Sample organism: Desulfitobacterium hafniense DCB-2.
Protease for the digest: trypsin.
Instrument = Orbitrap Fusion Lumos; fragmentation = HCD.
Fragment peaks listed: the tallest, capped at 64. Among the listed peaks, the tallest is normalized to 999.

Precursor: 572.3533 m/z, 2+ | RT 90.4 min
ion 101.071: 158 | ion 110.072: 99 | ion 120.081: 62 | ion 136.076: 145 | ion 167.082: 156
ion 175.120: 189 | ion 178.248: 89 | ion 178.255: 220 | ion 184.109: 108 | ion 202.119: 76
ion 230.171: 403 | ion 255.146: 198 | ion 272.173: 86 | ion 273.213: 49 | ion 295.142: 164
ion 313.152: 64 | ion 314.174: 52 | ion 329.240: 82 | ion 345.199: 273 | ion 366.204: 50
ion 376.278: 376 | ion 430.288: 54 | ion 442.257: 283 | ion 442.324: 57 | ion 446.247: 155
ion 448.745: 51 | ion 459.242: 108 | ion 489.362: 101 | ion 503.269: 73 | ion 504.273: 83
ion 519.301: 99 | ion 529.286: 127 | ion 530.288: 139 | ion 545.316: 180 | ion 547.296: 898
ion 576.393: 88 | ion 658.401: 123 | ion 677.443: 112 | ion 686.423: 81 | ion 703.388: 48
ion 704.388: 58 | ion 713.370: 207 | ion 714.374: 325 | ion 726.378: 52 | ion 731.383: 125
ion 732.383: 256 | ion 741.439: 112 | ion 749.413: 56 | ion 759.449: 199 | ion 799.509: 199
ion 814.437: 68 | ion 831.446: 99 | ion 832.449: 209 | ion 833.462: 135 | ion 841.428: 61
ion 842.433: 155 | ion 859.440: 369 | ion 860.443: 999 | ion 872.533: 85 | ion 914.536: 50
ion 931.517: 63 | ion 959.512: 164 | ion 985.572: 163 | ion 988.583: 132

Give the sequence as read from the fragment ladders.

Given a precursor m/z of 572.3533 and a charge of 2+, the neutral mass equals 1142.692 Da.

Start at 19.018 (water plus a proton) and follow the y series from the C-terminus:
y1 175.120: +156.102 = R
y2 272.173: +97.053 = P
y(n) 686.423: +414.250 = an unread stretch
y(n) 799.509: +113.086 = L/I
Last y -> MH+ (whole peptide): 344.19 = D with the terminal +229.16

b-ion series, N-terminus onward, starting at 1.007 (a proton):
b1 345.199: +344.192 = D with the terminal +229.16
b3 545.316: +200.117 = a gap that could be L/I + S, or T + V
b4 658.401: +113.085 = L/I
b5 759.449: +101.048 = T
b6 872.533: +113.084 = L/I
Going from the last b ion to the whole peptide (MH+ minus water): 253.16 = a gap that could be P + R

Across the two ladders, b 545.316 to the complement of y 686.423: 87.03 = S

This spectrum was matched to [TMT6plex]-DISLTLPR, which has a computed mass of 1142.686 Da. Note that the steps do not separate L from I.

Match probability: 99%
Fragment ions: y1 (175.120), tag ion (230.171), y2-NH3 (255.146), y2 (272.173), b1 (345.199), a2 (430.288), b3 (545.316), b4 (658.401), y6 (686.423), b5-H2O (741.439), b5 (759.449), y7 (799.509), b6 (872.533)